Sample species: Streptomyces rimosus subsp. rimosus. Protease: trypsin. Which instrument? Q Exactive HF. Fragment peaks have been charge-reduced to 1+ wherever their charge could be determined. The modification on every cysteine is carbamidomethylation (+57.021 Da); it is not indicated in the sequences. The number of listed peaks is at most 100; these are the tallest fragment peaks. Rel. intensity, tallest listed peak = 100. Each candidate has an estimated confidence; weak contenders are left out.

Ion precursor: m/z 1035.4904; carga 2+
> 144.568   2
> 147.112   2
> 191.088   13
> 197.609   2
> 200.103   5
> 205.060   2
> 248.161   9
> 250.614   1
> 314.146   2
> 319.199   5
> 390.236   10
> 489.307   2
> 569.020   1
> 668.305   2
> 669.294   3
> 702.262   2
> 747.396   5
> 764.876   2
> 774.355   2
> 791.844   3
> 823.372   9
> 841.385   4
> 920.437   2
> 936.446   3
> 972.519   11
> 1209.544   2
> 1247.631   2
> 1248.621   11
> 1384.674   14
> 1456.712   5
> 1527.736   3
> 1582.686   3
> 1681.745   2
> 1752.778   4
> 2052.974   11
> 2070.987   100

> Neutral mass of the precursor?
Taking the proton mass 1.00728 off the m/z and then multiplying by 2 gives 2068.966 Da.

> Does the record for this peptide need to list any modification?
No modification to report.

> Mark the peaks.
147.112: y1 | 248.161: y2 | 319.199: y3 | 390.236: y4 | 489.307: y5 | 747.396: y7 | 1247.631: y13 | 1384.674: y14 | 200.103: b2 | 314.146: b3 | 823.372: b8 | 668.305: b7-H2O | 669.294: b7-NH3

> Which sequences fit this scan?
1) AQNTEAAHGSALGDEEVAATK | 0.99

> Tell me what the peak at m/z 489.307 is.
m/z 489.307: y5, the last 5 residues (VAATK), charge 1+.